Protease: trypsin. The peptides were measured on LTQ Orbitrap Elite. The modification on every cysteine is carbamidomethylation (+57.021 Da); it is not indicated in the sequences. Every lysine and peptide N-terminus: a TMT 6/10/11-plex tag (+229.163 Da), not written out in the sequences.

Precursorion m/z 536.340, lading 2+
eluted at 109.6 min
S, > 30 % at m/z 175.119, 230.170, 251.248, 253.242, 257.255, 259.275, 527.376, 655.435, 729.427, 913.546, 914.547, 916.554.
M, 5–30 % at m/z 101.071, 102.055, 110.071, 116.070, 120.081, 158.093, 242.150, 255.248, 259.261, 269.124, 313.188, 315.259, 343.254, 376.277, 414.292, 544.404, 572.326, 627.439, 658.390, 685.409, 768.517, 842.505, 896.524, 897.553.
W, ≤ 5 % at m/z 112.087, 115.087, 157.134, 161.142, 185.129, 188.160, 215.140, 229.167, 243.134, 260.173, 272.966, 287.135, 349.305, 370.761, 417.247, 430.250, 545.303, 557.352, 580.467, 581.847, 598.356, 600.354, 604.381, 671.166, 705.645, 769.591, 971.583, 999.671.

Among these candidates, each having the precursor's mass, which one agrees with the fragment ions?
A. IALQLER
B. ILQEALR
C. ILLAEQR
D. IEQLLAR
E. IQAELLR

Choose A, IALQLER.

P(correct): 0.98
Peak assignments: 175.119: y1, 417.247: y3, 545.303: y4, 658.390: y5, 729.427: y6, 343.254: b1, 414.292: b2, 527.376: b3, 655.435: b4, 768.517: b5, 897.553: b6, 158.093: y1-NH3, 287.135: y2-NH3, 315.259: a1, 627.439: a4, 313.188: ALQ internal, 101.071: Imm-Q, 102.055: Imm-E, 112.087: Imm-R-NH3, 230.170: tag ion